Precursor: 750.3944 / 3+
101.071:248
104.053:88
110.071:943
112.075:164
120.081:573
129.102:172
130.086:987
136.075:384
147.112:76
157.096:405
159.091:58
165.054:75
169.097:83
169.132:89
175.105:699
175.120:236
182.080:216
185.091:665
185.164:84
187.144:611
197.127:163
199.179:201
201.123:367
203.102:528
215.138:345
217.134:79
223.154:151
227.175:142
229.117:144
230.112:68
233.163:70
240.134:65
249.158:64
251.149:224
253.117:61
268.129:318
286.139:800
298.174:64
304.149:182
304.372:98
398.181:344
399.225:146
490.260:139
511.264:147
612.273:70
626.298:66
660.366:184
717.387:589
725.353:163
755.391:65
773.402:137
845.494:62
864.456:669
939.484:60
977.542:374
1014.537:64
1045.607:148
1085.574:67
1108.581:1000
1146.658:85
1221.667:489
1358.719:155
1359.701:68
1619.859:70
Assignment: TTTLVDPYHIMLFGGLSVER
How sure: 99%
Alternative assignments: -
Modified residues: none; Error: +2.3 ppm; Explained intensity: 70%; Cleavages seen: 11 of 19; Protein: RNA helicase (PCOR1329_LOCUS64937, A0ABN9WC76); Location: 1534-1553; Precursor neutral mass: 2248.161 Da; Residues the ladder does not order: L4-Y8, G15-L16, S17-E19
Peaks accounted for: 104.053 imm. M; 110.071 imm. H; 120.081 imm. F; 136.075 imm. Y; 175.105 a2; 175.120 y1; 185.091 b2-H2O; 187.144 int TL-CO; 197.127 int TL-H2O; 201.123 int LS; 203.102 b2; 215.138 int TL; 223.154 int HI-CO; 229.117 int VE; 251.149 int HI; 286.139 b3-H2O; 304.149 b3; 398.181 int PYH; 399.225 b4-H2O; 490.260 y4; 511.264 int PYHI; 660.366 y6; 717.387 y7; 755.391 int PYHIML; 864.456 y8; 977.542 y9; 1108.581 y10; 1221.667 y11; 1358.719 y12

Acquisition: Sample organism: Prorocentrum donghaiense. Sample conditions: material: cells (field phytoplankton); setting: coastal sea, dinoflagellate bloom area; extract: tryptic peptides, high-pH reversed-phase fraction. The digestion used trypsin. Spectra were acquired by HCD fragmentation; the instrument was Q Exactive HF.